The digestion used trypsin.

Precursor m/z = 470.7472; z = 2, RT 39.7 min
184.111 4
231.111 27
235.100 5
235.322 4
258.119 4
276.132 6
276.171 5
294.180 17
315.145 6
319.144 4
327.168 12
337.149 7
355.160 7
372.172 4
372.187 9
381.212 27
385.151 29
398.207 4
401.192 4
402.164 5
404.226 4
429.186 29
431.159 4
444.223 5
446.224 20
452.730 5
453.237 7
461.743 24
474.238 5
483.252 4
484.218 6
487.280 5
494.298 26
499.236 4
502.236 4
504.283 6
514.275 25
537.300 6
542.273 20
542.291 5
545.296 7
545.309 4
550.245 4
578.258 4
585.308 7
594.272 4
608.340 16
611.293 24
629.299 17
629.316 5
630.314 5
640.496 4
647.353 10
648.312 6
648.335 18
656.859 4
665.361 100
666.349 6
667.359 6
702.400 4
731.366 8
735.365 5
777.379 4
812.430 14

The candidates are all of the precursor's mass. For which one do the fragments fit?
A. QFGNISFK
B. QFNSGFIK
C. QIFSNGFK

QFGNISFK, labeled A. In terms of matched b and y ions, the counts are 7 for A, 3 for B and 2 for C.

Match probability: 0.99
What each peak is:
| m/z | ion |
|---|---|
| 294.180 | y2 |
| 381.212 | y3 |
| 494.298 | y4 |
| 608.340 | y5 |
| 665.361 | y6 |
| 812.430 | y7 |
| 276.132 | b2 |
| 276.171 | y2-H2O |
| 647.353 | y6-H2O |
| 648.335 | y6-NH3 |
| 398.207 | y7-NH3++ |
| 258.119 | b2-H2O |
| 315.145 | b3-H2O |
| 429.186 | b4-H2O |
| 542.273 | b5-H2O |
| 629.299 | b6-H2O |
| 461.743 | precursor-H2O++ |
| 372.187 | int(GNIS) |